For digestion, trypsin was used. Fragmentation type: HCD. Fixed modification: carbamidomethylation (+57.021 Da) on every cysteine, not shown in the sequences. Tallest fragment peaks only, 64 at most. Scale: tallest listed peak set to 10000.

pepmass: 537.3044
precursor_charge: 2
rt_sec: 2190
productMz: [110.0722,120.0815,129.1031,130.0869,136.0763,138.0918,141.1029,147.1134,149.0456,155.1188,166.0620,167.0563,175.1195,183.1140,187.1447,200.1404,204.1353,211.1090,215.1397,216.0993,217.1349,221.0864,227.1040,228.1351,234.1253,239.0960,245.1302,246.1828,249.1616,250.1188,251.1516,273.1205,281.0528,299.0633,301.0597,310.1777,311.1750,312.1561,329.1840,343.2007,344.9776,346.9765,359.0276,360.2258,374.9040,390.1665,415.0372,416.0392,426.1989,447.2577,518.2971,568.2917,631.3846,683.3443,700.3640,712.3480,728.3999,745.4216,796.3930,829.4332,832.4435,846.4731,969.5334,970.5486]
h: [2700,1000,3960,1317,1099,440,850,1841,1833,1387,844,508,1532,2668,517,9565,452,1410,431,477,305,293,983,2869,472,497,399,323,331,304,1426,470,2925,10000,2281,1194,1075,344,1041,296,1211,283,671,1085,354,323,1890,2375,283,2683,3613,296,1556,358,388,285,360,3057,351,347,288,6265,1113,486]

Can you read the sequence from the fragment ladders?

The 2+ precursor at m/z 537.3044 corresponds to a neutral mass of 1072.594 Da.

y series (read from the C-terminus; start 19.018, water plus a proton):
y1 147.1134: +128.0956 = K
y2 246.1828: +99.0694 = V
y3 360.2258: +114.0430 = N
y4 447.2577: +87.0319 = S
y5 518.2971: +71.0394 = A
y6 631.3846: +113.0875 = L/I
y7 745.4216: +114.0370 = N
y8 846.4731: +101.0515 = T
From the final y ion to the full peptide (MH+): 227.13 = a gap that could be A + R, or L/I + N, or Q + V

Take a proton (1.007) as the start and read the b series from the N-terminus:
b2 228.1351: +227.1278 = a gap that could be A + R, or L/I + N, or Q + V
b3 329.1840: +101.0489 = T

These singly charged ions give only part of the sequence: (227.1278 Da)TNLASNVK. Leu and Ile weigh the same, so both are written L.

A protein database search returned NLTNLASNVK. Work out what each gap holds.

227.1278: NL, 227.127 by calculation
Total: 1072.588 Da calculated, 1072.594 Da from the precursor.

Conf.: confident
Fragment annotation: 147.11 (y1), 246.18 (y2), 360.23 (y3), 447.26 (y4), 518.30 (y5), 631.38 (y6), 745.42 (y7), 846.47 (y8), 228.14 (b2), 329.18 (b3), 129.10 (y1-H2O), 130.09 (y1-NH3), 343.20 (y3-NH3), 728.40 (y7-NH3), 211.11 (b2-NH3), 311.18 (b3-H2O), 312.16 (b3-NH3), 426.20 (b4-NH3), 200.14 (a2), 187.14 (LT-CO internal), 215.14 (LT internal), 216.10 (TN internal), 273.12 (ASN internal)